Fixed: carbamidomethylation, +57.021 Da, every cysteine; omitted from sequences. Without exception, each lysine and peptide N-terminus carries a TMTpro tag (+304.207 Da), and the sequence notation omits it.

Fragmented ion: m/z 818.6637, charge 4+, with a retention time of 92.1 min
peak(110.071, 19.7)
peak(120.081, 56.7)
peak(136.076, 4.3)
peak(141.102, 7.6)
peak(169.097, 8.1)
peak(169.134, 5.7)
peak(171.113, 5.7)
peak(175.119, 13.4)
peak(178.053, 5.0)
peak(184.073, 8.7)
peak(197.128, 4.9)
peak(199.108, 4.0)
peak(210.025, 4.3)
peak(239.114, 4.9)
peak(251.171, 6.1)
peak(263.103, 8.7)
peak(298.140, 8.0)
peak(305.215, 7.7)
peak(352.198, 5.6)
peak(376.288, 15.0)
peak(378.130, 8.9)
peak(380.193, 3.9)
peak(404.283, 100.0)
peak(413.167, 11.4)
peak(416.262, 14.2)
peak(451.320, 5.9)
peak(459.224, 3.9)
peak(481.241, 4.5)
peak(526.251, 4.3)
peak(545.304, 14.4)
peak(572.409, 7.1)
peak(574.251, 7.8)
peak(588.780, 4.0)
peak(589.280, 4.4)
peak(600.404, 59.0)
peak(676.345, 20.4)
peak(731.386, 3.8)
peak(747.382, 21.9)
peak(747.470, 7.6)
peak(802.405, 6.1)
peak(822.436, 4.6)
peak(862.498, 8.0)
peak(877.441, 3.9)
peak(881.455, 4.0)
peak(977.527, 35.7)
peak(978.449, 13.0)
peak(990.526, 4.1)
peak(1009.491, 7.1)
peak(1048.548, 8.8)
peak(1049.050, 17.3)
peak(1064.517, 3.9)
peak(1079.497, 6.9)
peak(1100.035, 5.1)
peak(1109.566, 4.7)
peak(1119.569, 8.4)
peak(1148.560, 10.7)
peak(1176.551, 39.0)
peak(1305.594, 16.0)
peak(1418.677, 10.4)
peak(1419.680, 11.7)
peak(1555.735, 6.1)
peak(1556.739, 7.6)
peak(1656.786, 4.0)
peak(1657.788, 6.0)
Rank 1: VPVFDDPAEDLLTHLEPTCAAMEAAVR
Match confidence: secure
Elemental formula: C137[13C]7H228N34[15N]2O46S2; Monoisotopic mass: 3270.6225 Da; Mass error: +1.0 ppm; Intensity explained: 87%; Bond coverage: 17 of 26; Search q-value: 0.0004; Residues whose order the peaks leave open: P2-V3, P7-L12, C19-A20, A24-V26
Peak annotations: y1 175.119, y4 416.262, y5 545.304, y6 676.345, y7 747.382, y9 978.449, y10 1079.497, y11 1176.551, y11++ 588.780, y12 1305.594, y13 1418.677, y14 1555.735, y15 1656.786, b1 404.283, b3 600.404, b4 747.470, b5 862.498, b6 977.527, b16++ 1048.548, b23-H2O++ 1419.680, a1 376.288, a3 572.409, PA-CO internal 141.102, PA internal 169.097, PV-CO internal 169.134, AV internal 171.113, PV internal 197.128, PT internal 199.108, TH internal 239.114, FD internal 263.103, PAE internal 298.140, LTH internal 352.198, FDD internal 378.130, HLE internal 380.193, DPAE internal 413.167, PVFD internal 459.224, THLE internal 481.241, PAEDL internal 526.251, PVFDD internal 574.251, immonium H 110.071, immonium F 120.081, whole tag 305.215, y11++ iso1 589.280, b16++ iso1 1049.050, y14 iso1 1556.739, y15 iso1 1657.788

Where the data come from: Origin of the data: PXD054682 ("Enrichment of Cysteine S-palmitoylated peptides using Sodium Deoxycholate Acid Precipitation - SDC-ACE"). The study covers Acyrthosiphon pisum and Mus musculus. Enzyme: trypsin. The experiment used HCD for fragmentation.